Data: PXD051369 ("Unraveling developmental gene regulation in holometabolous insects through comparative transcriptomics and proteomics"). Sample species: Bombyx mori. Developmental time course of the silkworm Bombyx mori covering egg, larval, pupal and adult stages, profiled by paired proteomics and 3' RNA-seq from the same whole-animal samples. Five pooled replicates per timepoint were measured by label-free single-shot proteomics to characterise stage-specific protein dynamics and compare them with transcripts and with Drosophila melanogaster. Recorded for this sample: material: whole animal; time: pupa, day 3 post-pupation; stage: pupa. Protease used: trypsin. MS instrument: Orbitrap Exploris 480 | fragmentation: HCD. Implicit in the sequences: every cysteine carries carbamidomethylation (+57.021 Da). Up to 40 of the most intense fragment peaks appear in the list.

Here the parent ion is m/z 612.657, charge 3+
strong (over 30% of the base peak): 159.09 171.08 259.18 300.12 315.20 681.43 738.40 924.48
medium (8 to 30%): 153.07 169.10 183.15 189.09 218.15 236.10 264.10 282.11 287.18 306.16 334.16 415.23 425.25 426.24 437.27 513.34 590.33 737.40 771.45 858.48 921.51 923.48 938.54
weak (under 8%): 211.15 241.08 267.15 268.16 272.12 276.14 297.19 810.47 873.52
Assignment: QTFAEAVSEPGLAFVAAK
Probability: 60%
Competing matches: other 40%
Matched peaks: y2 218.15, y5++ 268.16, y9 873.52, y9++ 437.27